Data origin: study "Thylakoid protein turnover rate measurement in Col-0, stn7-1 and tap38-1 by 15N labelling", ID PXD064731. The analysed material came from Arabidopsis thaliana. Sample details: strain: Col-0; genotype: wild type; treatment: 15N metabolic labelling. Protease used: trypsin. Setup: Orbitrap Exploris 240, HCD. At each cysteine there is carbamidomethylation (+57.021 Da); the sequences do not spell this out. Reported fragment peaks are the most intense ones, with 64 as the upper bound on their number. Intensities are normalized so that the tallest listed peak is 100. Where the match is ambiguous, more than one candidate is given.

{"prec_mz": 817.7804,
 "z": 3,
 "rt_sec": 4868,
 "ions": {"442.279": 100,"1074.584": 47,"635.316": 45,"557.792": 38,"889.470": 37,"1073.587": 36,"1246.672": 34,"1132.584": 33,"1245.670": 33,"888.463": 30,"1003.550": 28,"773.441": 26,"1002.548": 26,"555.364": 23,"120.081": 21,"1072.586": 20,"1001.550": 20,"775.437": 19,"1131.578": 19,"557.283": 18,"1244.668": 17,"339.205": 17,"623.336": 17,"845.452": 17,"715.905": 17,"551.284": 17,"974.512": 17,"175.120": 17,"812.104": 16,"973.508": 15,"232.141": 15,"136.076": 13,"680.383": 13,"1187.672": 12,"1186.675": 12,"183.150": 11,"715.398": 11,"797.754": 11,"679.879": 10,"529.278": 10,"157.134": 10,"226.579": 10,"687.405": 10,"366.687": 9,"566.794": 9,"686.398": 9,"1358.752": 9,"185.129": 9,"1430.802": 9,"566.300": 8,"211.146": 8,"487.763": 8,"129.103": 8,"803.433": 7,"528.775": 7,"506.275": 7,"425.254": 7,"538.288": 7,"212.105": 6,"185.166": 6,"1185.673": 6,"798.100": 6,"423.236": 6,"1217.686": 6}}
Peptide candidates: no confident match
Measured neutral mass: 2450.319 Da